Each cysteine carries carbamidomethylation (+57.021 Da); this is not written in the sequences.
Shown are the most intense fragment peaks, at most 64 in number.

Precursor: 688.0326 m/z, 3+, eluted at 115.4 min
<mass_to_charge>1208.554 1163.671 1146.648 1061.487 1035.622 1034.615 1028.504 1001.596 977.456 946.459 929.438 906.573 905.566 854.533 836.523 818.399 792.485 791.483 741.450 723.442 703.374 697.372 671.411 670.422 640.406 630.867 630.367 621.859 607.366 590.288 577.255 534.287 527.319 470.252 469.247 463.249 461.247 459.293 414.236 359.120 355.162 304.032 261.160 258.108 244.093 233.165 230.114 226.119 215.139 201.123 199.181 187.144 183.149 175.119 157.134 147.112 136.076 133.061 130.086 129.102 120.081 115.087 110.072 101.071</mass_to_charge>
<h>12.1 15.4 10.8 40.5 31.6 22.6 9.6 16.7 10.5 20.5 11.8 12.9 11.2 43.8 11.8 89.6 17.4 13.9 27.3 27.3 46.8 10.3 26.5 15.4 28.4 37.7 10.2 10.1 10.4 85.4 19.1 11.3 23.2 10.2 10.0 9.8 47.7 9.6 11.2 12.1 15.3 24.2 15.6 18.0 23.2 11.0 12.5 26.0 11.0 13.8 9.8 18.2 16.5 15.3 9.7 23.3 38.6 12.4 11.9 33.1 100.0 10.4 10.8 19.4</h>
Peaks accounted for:
- y1+ +R, 175.119
- y4+ +SQA, 461.247
- y5+ +E, 590.288
- y6+ +I, 703.374
- y7+ +D, 818.399
- y8+ +Q, 946.459
- y9+ +N(+0.98), 1061.487
- y10+ +F, 1208.554
- b4+, 414.236
- b5+ +L, 527.319
- b6+ +L, 640.406
- b7+ +T, 741.450
- b8+ +L, 854.533
- b9+ +F, 1001.596
- y8-NH3+, 929.438
- b7-H2O+, 723.442
- b8-H2O+, 836.523
- internal LT-CO, 187.144
- internal LT, 215.139
- internal LF-CO, 233.165
- internal N(+0.98)Q, 244.093
- internal LF, 261.160
- internal N(+0.98)QD, 359.120
- immonium Q, 101.071
- immonium F, 120.081
Likeliest peptide: KGDLLLTLFN(+0.98)QDIESQAR (secure)
Mods: deamidation on N10 | Elemental formula: C90H148N24O31 | Calculated mass: 2061.0742 Da | Bonds covered: 12 of 17 | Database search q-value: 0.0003 | Organism: Helicobacter cinaedi

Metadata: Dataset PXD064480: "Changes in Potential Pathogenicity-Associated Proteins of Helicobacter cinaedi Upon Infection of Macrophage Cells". Taxonomy: Helicobacter cinaedi CCUG 18818 = ATCC BAA-847. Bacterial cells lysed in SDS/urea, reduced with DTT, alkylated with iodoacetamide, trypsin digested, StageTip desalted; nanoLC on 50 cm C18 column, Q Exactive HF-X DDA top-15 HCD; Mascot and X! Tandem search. Sample conditions: strain: ATCC BAA-847. Enzyme: trypsin.